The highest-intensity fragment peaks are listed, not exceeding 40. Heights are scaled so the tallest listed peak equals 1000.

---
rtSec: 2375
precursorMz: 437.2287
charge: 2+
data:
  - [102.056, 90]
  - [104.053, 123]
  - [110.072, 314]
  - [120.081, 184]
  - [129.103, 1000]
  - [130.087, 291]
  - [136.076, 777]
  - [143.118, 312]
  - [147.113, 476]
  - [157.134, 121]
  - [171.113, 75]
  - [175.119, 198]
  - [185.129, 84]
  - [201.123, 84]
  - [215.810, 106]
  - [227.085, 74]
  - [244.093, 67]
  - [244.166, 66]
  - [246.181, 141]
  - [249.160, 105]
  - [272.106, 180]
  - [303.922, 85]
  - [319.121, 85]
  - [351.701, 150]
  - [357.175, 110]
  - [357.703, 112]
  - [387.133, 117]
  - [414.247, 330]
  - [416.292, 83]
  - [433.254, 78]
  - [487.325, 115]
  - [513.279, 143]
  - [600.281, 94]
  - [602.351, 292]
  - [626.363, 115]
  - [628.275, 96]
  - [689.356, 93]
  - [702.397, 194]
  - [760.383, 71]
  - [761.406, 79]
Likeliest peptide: C[Pyro-carbamidomethyl]KDAGLVK
Confidence in the match: leaning, 75%
Other contenders: other (doubtful, 25%)
Measured neutral mass: 872.443 Da
Peak identities: 129.103 = y1-H2O | 130.087 = y1-NH3 | 147.113 = y1 | 244.093 = int DAG | 244.166 = y5++ | 246.181 = y2 | 272.106 = b2 | 357.175 = int DAGL | 387.133 = b3 | 487.325 = y5 | 600.281 = a6 | 602.351 = y6 | 628.275 = b6

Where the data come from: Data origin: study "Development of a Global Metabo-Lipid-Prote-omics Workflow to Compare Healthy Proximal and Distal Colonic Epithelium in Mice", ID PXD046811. Source species: Mus musculus. Experimental condition: genotype: wild type; health: healthy. Proteolytic enzyme: trypsin. How were the spectra acquired? On Q Exactive HF-X, using HCD.